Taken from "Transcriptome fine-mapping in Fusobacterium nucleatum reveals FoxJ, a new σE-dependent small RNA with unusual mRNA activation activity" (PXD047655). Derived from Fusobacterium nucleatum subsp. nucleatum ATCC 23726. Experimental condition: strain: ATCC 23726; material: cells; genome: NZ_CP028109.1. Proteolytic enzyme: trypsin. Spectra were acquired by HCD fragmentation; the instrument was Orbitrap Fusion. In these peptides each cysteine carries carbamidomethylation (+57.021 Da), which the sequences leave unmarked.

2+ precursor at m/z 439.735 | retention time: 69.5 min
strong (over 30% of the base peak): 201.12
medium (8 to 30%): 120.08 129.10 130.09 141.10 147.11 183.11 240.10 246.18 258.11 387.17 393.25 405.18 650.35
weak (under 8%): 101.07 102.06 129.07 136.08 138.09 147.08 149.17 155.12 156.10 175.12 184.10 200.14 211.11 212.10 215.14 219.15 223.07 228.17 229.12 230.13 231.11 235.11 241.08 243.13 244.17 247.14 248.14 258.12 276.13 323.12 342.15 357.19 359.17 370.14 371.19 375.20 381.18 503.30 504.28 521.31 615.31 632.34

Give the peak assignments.
y1: 147.11
y2: 246.18
y3: 393.25
y4: 521.31
y5: 650.35
b2: 229.12
y1-H2O: 129.10
y1-NH3: 130.09
y2-H2O: 228.17
y4-H2O: 503.30
y4-NH3: 504.28
y5-H2O: 632.34
b2-H2O: 211.11
a2: 201.12
internal LE-CO: 215.14
internal FV-CO: 219.15
internal EQ-H2O: 240.10
internal LE: 243.13
internal FV: 247.14
internal QF-CO: 248.14
internal EQ: 258.11
internal QF: 276.13
internal LEQ: 371.19
internal QFV: 375.20
internal EQF-H2O: 387.17
internal EQF: 405.18
imm Q: 101.07
imm E: 102.06
imm F: 120.08

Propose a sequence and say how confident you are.
1. DLEQFVK (prob. 99%)

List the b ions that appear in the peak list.
b2.

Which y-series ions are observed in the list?
y1, y2, y3, y4 and y5.

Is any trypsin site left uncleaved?
Missed sites: 0.